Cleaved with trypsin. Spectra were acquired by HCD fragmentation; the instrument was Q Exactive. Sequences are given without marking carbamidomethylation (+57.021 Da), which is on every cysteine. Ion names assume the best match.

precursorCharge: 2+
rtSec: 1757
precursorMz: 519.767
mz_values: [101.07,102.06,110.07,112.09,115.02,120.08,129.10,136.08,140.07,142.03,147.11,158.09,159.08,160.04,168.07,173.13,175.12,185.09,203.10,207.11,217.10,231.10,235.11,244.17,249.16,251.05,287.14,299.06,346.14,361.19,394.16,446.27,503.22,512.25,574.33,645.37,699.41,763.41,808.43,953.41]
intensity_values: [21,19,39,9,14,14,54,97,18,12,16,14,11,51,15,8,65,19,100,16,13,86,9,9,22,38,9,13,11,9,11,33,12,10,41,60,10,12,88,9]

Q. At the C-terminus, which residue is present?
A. Arginine, symbol R.

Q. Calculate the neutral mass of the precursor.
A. It is 1037.519 Da, since (m/z − 1.00728) × 2 gives that value.

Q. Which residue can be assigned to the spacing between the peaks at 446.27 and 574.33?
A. With a residue mass of 128.06, glutamine (Q) matches the gap of 128.06.

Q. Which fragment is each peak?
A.
203.10,a2
136.08,imm. Y
808.43,y7
231.10,b2
175.12,y1
645.37,y6
574.33,y5
446.27,y4
101.07,imm. Q
102.06,imm. E
207.11,int. YA-CO
158.09,y1-NH3
159.08,int. GT
394.16,b3
287.14,int. QGT
235.11,int. YA
112.09,imm. R-NH3

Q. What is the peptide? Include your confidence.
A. TEYAQGTLR, firm

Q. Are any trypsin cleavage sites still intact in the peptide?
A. Missed cleavages: none.